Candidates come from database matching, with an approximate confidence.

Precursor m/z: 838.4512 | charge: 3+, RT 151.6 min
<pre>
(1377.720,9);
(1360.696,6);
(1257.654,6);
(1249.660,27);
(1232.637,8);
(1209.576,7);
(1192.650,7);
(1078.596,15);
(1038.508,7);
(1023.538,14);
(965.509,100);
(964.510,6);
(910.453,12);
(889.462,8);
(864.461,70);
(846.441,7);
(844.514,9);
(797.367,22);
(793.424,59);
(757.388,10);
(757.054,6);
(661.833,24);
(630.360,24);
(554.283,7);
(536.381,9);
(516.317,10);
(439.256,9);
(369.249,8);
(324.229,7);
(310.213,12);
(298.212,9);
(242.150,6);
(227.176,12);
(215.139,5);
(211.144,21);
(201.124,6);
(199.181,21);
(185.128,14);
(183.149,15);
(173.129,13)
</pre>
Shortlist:
- LLPLVEDNELQGNLTAYNFALR(+10) | 99%
Chemical formula: C107[13C]6H179N25[15N]4O35
Calculated monoisotopic mass: 2512.3201 Da
From protein: Nedd8-activating enzyme E1 regulatory subunit (APP-BP1, Q9VTE9)
Protein's organism: Drosophila melanogaster
Precursor neutral mass: 2512.332 Da
Order not shown by the fragments: L4-V5, E6-E9, G12-N13
Identified fragments: 183.149 [internal LP-CO], 185.128 [y(1)], 199.181 [a(2)], 211.144 [internal LP], 215.139 [internal LT], 227.176 [b(2)], 242.150 [internal LQ], 298.212 [y(2)], 310.213 [internal PLV], 324.229 [b(3)], 369.249 [y(3)], 439.256 [internal PLVE], 516.317 [y(4)], 536.381 [b(5)], 554.283 [internal PLVED], 630.360 [y(5)], 793.424 [y(6)], 864.461 [y(7)], 965.509 [y(8)], 1023.538 [b(9)], 1078.596 [y(9)], 1232.637 [y(11)-NH3], 1249.660 [y(11)], 1360.696 [y(12)-NH3], 1377.720 [y(12)]

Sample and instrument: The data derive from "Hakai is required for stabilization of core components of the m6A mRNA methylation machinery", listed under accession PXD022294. In terms of species, the sample is from Drosophila melanogaster. Enzymatic digestion was performed using trypsin. Spectra were acquired by HCD fragmentation; the instrument was Q Exactive Plus.